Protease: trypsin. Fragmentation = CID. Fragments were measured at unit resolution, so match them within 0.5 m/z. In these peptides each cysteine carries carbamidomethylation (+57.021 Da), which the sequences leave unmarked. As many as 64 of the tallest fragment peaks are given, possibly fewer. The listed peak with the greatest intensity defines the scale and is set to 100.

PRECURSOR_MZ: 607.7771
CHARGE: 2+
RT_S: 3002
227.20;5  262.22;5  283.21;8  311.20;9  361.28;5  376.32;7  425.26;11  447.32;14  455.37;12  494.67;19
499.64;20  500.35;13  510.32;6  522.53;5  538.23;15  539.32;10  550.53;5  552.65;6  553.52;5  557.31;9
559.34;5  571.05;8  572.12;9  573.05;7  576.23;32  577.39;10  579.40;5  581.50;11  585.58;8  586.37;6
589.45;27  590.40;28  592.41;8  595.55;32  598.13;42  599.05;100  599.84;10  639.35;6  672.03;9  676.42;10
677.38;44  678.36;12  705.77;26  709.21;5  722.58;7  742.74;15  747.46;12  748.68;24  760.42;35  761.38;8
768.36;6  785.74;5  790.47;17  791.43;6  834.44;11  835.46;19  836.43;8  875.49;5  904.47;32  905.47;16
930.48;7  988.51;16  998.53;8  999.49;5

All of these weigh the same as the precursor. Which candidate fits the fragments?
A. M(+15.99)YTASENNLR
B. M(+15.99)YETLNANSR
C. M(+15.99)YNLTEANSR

(C)
How many b and y ions does each candidate match? 2 for A, 6 for B and 12 for C.

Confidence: high
Peak annotations: y2 (262.22), a2 (283.21), b2 (311.20), y3 (376.32), b3 (425.26), y4 (447.32), a4 (510.32), b4 (538.23), y5-17 (559.34), y5 (576.23), y5 isotope (577.39), precursor-18^2 (599.05), b5 (639.35), y6 (677.38), y6 isotope (678.36), b6 (768.36), y7 (790.47), y7 isotope (791.43), y8 (904.47), y8 isotope (905.47)